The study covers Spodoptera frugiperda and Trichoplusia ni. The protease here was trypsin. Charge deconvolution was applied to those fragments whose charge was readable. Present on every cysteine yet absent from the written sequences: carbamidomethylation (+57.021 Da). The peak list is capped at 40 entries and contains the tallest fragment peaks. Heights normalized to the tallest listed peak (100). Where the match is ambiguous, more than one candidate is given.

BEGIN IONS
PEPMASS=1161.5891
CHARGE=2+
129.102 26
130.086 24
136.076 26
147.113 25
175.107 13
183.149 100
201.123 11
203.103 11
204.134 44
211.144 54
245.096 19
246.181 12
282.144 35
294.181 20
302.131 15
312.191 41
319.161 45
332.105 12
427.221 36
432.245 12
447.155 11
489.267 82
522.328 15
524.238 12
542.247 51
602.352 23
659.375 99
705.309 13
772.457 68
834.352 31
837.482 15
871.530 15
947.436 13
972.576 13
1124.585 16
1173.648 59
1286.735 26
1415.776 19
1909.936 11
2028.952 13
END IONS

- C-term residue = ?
  Lysine, symbol K.

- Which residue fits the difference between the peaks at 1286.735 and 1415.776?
  Delta = 129.041; match: glutamate (E) (residue mass 129.043).

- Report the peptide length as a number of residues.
  The peptide is 22 residues long.

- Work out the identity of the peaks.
  147.113 is y1; 204.134 is y2; 319.161 is y3; 432.245 is y4; 489.267 is y5; 602.352 is y6; 659.375 is y7; 772.457 is y8; 871.530 is y9; 972.576 is y10; 1173.648 is y12; 1286.735 is y13; 1415.776 is y14; 1909.936 is y18; 203.103 is b2; 129.102 is y1-H2O; 130.086 is y1-NH3; 302.131 is y3-NH3; 282.144 is b3-H2O; 175.107 is a2; 183.149 is internal-PI-CO; 201.123 is internal-IS; 211.144 is internal-PI; 294.181 is internal-TPI-H2O; 312.191 is internal-TPI; 427.221 is internal-PITD; 542.247 is internal-PITDD; 705.309 is internal-PITDDY; 136.076 is immonium Y

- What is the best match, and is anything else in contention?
  TTPITDDYEISNTVLGLGIN(+0.98)GK
Posterior probability: 0.99

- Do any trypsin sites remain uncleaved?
  Count: 0.